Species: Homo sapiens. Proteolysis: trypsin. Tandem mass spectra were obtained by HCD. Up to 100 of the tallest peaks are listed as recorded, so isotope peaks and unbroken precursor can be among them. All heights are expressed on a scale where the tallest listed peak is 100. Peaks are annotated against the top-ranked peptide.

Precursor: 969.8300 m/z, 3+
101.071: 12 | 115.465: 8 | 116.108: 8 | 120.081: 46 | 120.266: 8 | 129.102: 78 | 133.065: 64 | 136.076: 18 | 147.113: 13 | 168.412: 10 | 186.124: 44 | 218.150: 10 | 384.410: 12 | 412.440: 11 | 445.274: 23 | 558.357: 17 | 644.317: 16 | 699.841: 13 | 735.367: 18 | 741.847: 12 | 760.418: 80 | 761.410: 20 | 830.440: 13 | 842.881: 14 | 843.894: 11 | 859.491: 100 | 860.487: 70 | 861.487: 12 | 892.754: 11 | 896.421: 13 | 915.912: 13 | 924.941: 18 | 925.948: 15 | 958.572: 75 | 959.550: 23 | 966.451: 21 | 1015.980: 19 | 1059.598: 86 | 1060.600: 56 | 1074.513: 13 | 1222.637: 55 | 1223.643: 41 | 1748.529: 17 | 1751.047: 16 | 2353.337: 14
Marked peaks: 147.113: y1+; 218.150: y2+; 445.274: y4+; 558.357: y5+; 760.418: y7+; 859.491: y8+; 958.572: y9+; 1059.598: y10+; 186.124: b2+; 735.367: b13++; 129.102: y1-H2O+; 915.912: b16-NH3++; 966.451: b17-NH3++; 1015.980: b18-NH3++; 644.317: internal PVYHF; 101.071: Q immonium; 120.081: F immonium; 136.076: Y immonium; 860.487: y8+ 13C; 861.487: y8+ 13C2; 1060.600: y10+ 13C
Sequence: GKPVYHFFGTSTFSQYTVVSDINLAK picked at isotope +1
ID confidence: high
PTMs: none
Chemical formula: C136H200N32O39
Monoisotopic mass: 2905.4650 Da
Share of listed intensity explained: 65%
Backbone bonds with an ion: 10 of 25
Protein's organism: Homo sapiens